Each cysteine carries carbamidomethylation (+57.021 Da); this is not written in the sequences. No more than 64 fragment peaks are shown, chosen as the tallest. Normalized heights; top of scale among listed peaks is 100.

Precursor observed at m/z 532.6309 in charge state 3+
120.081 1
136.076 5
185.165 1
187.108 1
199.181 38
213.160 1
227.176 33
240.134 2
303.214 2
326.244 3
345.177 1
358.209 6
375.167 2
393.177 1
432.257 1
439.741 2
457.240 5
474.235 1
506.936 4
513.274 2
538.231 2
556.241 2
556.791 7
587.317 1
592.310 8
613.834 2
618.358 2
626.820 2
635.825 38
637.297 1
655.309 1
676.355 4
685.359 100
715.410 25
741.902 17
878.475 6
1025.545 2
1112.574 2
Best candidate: ILVSASFYPSVERK
Estimated confidence: 99%
Modified residues: none
Elemental formula: C74H118N18O21
Bonds covered: 11 of 13
Residues the ladder does not order: S10-V11, R13-K14
Fragment ions:
ion	m/z
imm F	120.081
imm Y	136.076
internal LV-CO	185.165
internal VS	187.108
a2	199.181
internal LV	213.160
b2	227.176
y2	303.214
b3	326.244
internal VSAS	345.177
y6²⁺	358.209
internal SASF	393.177
y3	432.257
y7²⁺	439.741
y12³⁺	457.240
y8²⁺	513.274
y9²⁺	556.791
y10²⁺	592.310
y5	618.358
y11-H2O²⁺	626.820
y11²⁺	635.825
y12-H2O²⁺	676.355
y12²⁺	685.359
y6	715.410
y13²⁺	741.902
y7	878.475
y8	1025.545
y9	1112.574

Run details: Sample conditions: run type: standard. Fragmentation technique: HCD. No biological sample was used; the peptides were synthesised.